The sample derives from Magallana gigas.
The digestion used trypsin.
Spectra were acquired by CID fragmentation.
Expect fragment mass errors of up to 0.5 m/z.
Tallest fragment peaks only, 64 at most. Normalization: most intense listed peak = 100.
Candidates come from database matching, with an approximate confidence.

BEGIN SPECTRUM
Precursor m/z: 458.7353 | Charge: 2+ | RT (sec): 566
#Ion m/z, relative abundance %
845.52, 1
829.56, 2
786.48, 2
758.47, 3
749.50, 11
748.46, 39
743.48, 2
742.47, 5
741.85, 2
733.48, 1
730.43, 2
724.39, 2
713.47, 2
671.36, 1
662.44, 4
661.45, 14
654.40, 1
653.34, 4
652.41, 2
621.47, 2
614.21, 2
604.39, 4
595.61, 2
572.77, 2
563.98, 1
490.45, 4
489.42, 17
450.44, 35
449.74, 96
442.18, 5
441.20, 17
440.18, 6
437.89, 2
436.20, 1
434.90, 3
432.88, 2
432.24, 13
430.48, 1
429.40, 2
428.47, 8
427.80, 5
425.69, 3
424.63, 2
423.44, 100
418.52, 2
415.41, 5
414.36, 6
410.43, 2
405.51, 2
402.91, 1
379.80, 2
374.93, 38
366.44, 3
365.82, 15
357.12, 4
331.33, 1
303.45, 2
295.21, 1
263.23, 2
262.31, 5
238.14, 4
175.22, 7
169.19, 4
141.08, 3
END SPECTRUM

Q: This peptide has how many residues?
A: 8 amino acid residues.

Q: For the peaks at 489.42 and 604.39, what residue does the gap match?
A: The spacing of 114.97 matches aspartate (D), whose residue mass is 115.03.

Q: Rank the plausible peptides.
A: APSGDWKR (confidence 99%)

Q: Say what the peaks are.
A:
y(7)++	423.44
p-H2O++	449.74
y(6)	748.46
y(6)++	374.93
y(3)	489.42
y(6)-H2O++	365.82
y(5)	661.45
y(6) isotope	749.50
y(1)	175.22
b(7)	742.47
y(5) isotope	662.44
y(4)	604.39
b(2)	169.19
b(3)-H2O	238.14
y(3) isotope	490.45
b(7) isotope	743.48
y(6)-H2O	730.43

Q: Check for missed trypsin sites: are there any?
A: Yes, 1: after K7.

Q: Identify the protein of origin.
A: Cytochrome c oxidase subunit 4 (A0A8W8JWL7), residues 132 to 139 (other genes whose proteins hold it: 4).

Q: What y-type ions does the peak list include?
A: y1, y3, y4, y5, y6 and y7.